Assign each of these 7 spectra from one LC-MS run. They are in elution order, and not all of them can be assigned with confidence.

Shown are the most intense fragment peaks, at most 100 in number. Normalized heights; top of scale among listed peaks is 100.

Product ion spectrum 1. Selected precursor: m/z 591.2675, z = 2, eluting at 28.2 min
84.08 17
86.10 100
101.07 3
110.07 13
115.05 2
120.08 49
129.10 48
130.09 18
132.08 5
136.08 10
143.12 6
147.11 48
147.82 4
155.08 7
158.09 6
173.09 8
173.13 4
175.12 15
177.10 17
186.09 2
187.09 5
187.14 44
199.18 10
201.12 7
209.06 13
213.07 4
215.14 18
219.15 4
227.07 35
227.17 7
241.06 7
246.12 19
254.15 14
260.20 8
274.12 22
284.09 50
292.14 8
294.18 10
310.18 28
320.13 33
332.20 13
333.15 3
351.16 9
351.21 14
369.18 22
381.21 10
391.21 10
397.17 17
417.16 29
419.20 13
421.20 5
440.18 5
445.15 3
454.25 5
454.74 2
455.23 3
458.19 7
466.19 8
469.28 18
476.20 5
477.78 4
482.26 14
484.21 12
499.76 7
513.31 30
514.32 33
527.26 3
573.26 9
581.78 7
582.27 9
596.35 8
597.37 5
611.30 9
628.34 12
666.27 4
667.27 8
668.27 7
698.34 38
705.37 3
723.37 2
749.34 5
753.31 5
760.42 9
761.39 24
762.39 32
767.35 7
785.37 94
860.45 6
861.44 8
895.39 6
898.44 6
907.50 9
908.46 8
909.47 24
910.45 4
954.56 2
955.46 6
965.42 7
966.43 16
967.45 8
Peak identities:
- 84.08: imm(K-NH3)
- 86.10: imm(L/I)
- 129.10: y1-H2O
- 130.09: y1-NH3
- 136.08: imm(Y)
- 147.11: y1
- 209.06: b2-H2O
- 227.07: b2
- 284.09: b3
- 310.18: y2
- 369.18: a4
- 381.21: y3
- 397.17: b4
- 466.19: b5-H2O
- 482.26: y4
- 484.21: b5
- 611.30: y5
- 698.34: y6
- 767.35: y7-H2O
- 785.37: y7
- 955.46: y9
Potential peptides: {"EN[Ammonia-loss]GLSSETAYK": 0.75}

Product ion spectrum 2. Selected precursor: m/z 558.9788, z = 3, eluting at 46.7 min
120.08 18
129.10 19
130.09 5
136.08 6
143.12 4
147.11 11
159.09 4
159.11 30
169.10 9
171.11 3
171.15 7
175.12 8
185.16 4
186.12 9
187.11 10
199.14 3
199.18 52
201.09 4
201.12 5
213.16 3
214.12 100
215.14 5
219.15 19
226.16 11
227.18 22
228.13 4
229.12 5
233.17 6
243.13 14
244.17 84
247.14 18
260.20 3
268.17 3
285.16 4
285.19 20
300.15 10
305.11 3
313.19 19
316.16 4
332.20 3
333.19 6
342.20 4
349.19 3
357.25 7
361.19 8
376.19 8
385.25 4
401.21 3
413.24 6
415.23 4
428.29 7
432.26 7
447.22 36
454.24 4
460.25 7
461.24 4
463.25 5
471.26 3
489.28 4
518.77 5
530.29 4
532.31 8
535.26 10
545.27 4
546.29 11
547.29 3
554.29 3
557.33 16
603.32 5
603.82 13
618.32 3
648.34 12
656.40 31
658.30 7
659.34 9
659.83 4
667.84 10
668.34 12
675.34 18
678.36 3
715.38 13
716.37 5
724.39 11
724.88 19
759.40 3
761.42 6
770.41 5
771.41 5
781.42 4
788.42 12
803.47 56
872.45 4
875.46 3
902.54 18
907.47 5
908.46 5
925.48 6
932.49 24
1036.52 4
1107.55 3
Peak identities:
- 175.12: y1
- 199.18: a2
- 227.18: b2
- 300.15: internal EVA
- 342.20: internal LEV
- 413.24: internal LEVA
- 454.24: y8-H2O^2
- 463.25: y8^2
- 471.26: y4-H2O
- 489.28: y4
- 518.77: y9^2
- 545.27: y10-H2O^2
- 554.29: y10^2
- 603.82: y11^2
- 618.32: y5
- 658.30: y6-NH3
- 659.34: y12-H2O^2
- 659.83: y12-NH3^2
- 668.34: y12^2
- 675.34: y6
- 716.37: y13-NH3^2
- 724.88: y13^2
- 770.41: y7-H2O
- 771.41: y7-NH3
- 781.42: y14^2
- 788.42: y7
- 907.47: y8-H2O
- 908.46: y8-NH3
- 925.48: y8
- 1036.52: y9
- 1107.55: y10
Potential peptides: {"LILEVAQ[Ammonia-loss]HLGENTVR": 0.75}

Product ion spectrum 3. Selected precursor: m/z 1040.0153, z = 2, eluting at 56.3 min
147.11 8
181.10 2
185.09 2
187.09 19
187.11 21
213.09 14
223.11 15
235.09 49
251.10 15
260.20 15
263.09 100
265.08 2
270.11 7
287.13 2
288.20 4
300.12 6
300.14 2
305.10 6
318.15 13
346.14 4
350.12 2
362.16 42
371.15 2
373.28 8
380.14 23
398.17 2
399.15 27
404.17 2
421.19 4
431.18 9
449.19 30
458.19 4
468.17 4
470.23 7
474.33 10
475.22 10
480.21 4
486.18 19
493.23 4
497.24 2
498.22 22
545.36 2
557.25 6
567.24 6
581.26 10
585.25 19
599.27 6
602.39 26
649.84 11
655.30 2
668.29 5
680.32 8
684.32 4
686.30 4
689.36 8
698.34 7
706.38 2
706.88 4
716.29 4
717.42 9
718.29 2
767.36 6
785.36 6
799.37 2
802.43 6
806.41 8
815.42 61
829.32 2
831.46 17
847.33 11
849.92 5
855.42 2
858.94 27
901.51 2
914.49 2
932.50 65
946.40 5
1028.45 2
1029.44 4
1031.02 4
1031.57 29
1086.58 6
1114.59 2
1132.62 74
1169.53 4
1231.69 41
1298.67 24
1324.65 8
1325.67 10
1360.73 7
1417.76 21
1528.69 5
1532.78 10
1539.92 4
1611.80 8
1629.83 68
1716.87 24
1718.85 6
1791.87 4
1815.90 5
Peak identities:
- 147.11: y1
- 185.09: internal SP
- 187.11: internal VS
- 213.09: internal PD
- 235.09: a2
- 260.20: y2
- 263.09: b2
- 270.11: internal PDG
- 300.12: internal SPD
- 318.15: internal MVS
- 362.16: b3
- 373.28: y3
- 399.15: internal PDGE
- 421.19: a4
- 431.18: b4-H2O
- 449.19: b4
- 474.33: y4
- 498.22: internal PDGEV
- 545.36: y5
- 599.27: internal PDGEVT
- 602.39: y6
- 717.42: y7
- 718.29: b7
- 806.41: y16-H2O^2
- 815.42: y16^2
- 829.32: b8-H2O
- 831.46: y8
- 847.33: b8
- 849.92: y17-H2O^2
- 858.94: y17^2
- 914.49: y9-H2O
- 932.50: y9
- 946.40: b9
- 1029.44: b10-H2O
- 1031.57: y10
- 1132.62: y11
- 1231.69: y12
- 1360.73: y13
- 1417.76: y14
- 1532.78: y15
- 1629.83: y16
- 1716.87: y17
Potential peptides: {"MMVSPDGEVTVTNDGATILK selected as M+1": 0.99}
PTMs: none | Formula: C87H148N22O32S2 | Protein match: T-complex protein 1 subunit epsilon (PSYICH_LOCUS14974, A0A9P0GH00)

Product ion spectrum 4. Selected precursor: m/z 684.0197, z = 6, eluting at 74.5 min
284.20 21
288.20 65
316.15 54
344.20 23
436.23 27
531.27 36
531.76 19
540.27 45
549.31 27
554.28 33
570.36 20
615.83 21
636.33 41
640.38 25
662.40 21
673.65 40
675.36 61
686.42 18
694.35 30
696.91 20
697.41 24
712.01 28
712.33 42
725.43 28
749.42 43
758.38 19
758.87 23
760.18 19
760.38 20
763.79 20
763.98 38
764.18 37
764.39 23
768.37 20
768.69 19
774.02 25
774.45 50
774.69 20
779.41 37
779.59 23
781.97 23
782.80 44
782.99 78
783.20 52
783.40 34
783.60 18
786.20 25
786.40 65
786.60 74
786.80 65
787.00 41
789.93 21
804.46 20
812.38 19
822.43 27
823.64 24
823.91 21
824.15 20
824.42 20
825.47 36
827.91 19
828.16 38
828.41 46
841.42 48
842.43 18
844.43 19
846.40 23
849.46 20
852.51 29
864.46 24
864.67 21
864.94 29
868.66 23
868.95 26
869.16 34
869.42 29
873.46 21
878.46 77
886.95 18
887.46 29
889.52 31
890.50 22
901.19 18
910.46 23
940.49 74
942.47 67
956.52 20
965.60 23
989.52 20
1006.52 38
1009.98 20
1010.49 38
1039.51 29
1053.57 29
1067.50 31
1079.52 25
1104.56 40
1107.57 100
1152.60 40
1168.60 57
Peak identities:
- 284.20: b3
- 288.20: y2
- 540.27: y8^2
- 640.38: b11^2
- 694.35: y5
- 725.43: b13^2
- 758.38: y11^2
- 758.87: y11^2 iso1
- 822.43: y12^2
- 841.42: y6
- 886.95: y13^2
- 942.47: y7
Potential peptides: {"GILTLKYPIE[Methyl]HGIVTNWDDM[Oxidation]EKIWHHTFYNELR": 0.15, "GILTLK[Methyl]YPIEHGIVTNWDDM[Oxidation]EKIWHHTFYNELR": 0.05, "GILTLKYPIEHGIITNWDDM[Oxidation]EKIWHHTFYNELR": 0.05}

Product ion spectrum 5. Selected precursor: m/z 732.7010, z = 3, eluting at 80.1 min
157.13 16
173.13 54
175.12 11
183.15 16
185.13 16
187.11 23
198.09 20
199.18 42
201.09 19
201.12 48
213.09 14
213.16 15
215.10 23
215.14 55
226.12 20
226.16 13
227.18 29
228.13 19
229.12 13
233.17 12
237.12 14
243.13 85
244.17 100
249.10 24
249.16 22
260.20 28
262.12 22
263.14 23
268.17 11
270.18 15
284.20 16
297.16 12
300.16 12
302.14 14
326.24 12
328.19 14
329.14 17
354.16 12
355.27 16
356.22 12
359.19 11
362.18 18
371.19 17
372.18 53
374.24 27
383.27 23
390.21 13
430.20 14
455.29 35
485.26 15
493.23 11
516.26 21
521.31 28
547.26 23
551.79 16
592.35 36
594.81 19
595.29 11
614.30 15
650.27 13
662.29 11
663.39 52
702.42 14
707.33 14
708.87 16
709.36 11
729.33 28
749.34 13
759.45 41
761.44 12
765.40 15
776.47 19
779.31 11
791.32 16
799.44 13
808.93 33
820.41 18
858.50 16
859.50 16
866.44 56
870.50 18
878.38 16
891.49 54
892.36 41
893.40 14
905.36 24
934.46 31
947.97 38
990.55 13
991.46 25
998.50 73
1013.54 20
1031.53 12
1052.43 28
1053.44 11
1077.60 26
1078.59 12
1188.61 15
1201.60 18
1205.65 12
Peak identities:
- 215.14: a2
- 243.13: b2
- 260.20: y2
- 300.16: internal DIA
- 302.14: internal SVD
- 328.19: internal VDI
- 354.16: b3-H2O
- 371.19: internal DIAA
- 372.18: b3
- 374.24: y3
- 430.20: internal QSVD
- 485.26: b4
- 521.31: y4
- 592.35: y5
- 594.81: y11-NH3^2
- 614.30: b5
- 663.39: y6
- 729.33: b6
- 759.45: y7-NH3
- 776.47: y7
- 891.49: y8
- 990.55: y9
- 991.46: b8
- 1077.60: y10
- 1188.61: y11-NH3
- 1205.65: y11
Potential peptides: {"LEEIEDYVQSVDIAAFNKI": 0.90}
PTMs: none | Formula: C99H154N22O34

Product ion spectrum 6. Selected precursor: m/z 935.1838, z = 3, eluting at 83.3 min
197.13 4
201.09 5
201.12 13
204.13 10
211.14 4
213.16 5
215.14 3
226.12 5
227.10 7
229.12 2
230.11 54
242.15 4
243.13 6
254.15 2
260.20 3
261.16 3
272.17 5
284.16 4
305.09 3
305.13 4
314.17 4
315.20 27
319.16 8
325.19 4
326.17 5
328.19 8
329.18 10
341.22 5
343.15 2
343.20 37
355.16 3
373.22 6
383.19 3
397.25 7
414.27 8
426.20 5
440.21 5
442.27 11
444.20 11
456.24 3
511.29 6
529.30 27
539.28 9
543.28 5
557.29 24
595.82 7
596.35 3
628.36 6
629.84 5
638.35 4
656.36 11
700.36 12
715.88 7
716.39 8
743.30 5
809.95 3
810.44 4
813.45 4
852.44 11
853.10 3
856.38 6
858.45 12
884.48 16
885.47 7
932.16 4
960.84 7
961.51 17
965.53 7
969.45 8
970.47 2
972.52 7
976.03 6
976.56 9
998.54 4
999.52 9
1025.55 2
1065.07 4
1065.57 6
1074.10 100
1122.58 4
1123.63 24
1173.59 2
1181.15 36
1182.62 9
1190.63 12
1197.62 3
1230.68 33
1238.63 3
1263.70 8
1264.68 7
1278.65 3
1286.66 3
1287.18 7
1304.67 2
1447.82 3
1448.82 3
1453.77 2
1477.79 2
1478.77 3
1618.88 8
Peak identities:
- 197.13: internal VP
- 201.12: internal ID-CO
- 204.13: y2
- 211.14: internal PI
- 213.16: internal IV
- 229.12: internal ID
- 230.11: b3
- 242.15: internal QI
- 254.15: internal PVG
- 314.17: internal VDV
- 315.20: a4
- 319.16: y3
- 325.19: b4-H2O
- 326.17: internal PID
- 328.19: internal IVD
- 341.22: internal GAIV
- 343.20: b4
- 383.19: internal PVGE
- 414.27: a5
- 440.21: internal NPID
- 442.27: b5
- 511.29: y5-H2O
- 529.30: y5
- 539.28: b6-H2O
- 557.29: b6
- 638.35: b7-H2O
- 656.36: b7
- 700.36: y7
- 813.45: y8
- 884.48: y9
- 976.03: y19^2
- 999.52: y10
- 1065.57: y21-NH3^2
- 1074.10: y21^2
- 1123.63: y22^2
- 1181.15: y23^2
- 1230.68: y24^2
Potential peptides: {"TGAIVDVPVGEQILGRVVDALGNPIDGK selected as M+1": 0.99}
PTMs: none | Formula: C123H208N34O40 | Protein match: ATP synthase subunit alpha (PSYICH_LOCUS15136, A0A9P0DC57)

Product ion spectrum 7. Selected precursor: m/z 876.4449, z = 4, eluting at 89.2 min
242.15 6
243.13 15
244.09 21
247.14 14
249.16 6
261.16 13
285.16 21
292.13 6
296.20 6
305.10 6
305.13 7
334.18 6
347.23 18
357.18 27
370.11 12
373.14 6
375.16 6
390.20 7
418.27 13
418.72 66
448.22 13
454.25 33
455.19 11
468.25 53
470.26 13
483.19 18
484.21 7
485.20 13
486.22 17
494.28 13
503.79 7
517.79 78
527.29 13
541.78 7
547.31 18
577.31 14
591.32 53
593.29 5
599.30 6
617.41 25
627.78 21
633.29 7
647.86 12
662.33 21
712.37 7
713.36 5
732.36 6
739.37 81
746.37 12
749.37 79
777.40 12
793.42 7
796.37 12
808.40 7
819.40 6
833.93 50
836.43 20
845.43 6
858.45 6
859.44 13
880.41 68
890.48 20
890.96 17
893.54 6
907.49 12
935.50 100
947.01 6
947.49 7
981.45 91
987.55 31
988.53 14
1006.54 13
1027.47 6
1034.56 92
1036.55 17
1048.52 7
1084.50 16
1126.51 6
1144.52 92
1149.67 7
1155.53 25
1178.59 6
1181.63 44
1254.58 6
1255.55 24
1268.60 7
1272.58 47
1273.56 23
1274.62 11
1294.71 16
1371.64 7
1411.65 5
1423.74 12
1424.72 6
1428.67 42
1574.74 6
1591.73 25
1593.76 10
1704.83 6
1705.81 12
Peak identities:
- 243.13: internal LE
- 244.09: internal EN
- 247.14: internal VF
- 261.16: internal FL
- 285.16: internal GVQ
- 292.13: internal QY
- 296.20: internal PVV
- 334.18: internal LYG
- 347.23: y3
- 357.18: internal LEN
- 373.14: internal ENE
- 390.20: internal FLE
- 418.27: y4
- 418.72: b8^2
- 448.22: internal YGVQ
- 468.25: b9^2
- 470.26: internal NELL
- 484.21: internal RDPD
- 486.22: internal LENE
- 517.79: b10^2
- 527.29: b5
- 547.31: y5
- 591.32: b11^2
- 647.86: b12^2
- 662.33: y6
- 739.37: b7
- 749.37: y7
- 819.40: b8-NH3
- 833.93: b15^2
- 836.43: b8
- 890.48: b16^2
- 907.49: a9
- 935.50: b9
- 947.01: b17^2
- 1034.56: b10
- 1181.63: b11
- 1274.62: y22-NH3^2
- 1294.71: b12
Potential peptides: {"AAIRDPDPVVFLENELLYGVQYTM[Oxidation]SDEALSK selected as M+3": 0.98}
PTMs: oxidation on M24 | Formula: C156H243N37O52S | Protein match: Pyruvate dehydrogenase E1 component subunit beta (PSYICH_LOCUS291, A0A9P0CI83)

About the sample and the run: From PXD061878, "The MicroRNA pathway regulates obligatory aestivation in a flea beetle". The sample was prepared from Psylliodes chrysocephalus. Whole bodies of four females pooled, urea/thiourea extraction, chloroform/methanol precipitation, trypsin digestion in RapiGest, C18 StageTip cleanup; nano-LC reversed phase on Q Exactive HF, data-dependent top-10 HCD, label-free quantification in MaxQuant. Experimental condition: material: whole body, adult females (pool of 4). The peptides result from digestion with trypsin. The fragmentation method was HCD.